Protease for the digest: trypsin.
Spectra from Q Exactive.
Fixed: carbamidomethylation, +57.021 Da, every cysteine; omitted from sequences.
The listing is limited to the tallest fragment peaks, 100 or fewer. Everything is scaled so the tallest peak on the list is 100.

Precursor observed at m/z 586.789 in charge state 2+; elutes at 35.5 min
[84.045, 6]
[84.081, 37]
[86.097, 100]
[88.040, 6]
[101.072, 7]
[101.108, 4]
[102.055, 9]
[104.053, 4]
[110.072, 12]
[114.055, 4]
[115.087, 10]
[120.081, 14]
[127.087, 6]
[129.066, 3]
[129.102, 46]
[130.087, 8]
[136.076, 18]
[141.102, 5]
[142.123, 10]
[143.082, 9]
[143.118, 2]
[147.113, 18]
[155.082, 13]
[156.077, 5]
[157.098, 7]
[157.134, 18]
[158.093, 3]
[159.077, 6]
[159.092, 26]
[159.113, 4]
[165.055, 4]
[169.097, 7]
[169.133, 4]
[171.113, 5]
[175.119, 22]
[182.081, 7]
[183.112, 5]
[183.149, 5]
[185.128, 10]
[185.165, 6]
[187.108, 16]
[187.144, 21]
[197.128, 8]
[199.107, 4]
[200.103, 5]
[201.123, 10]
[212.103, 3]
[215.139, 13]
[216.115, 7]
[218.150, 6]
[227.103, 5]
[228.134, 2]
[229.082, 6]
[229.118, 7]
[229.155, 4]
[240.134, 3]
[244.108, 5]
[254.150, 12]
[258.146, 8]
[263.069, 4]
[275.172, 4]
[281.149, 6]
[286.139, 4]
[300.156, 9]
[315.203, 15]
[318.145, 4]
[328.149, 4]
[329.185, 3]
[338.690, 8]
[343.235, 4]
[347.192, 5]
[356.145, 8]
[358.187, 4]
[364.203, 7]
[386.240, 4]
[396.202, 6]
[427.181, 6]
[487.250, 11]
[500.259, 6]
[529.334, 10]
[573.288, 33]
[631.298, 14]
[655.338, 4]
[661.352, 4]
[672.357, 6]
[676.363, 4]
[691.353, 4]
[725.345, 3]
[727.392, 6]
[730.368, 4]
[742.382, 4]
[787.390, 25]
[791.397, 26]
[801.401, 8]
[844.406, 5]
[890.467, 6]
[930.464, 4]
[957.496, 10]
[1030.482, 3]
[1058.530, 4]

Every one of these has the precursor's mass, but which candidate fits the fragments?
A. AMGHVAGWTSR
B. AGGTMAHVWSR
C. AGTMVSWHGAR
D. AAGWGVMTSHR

Answer: D
Number of matched b and y ions: 1 for A, 3 for B, 2 for C and 8 for D.

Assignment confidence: 99%
Ions assigned:
104.053	immonium M
110.072	immonium H
115.087	a2
143.082	b2
158.093	y1-NH3
159.092	immonium W
175.119	y1
200.103	b3
500.259	y4
631.298	y5
730.368	y6
787.390	y7
1030.482	y9
Looks chimeric with: ITGVEVPEEAK/2 at m/z 586.32, with y1 147.113, b2 215.139, y2 218.150, y3 347.192, y5 573.288, y6 672.357, y7 801.401, y9 957.496, y10 1058.530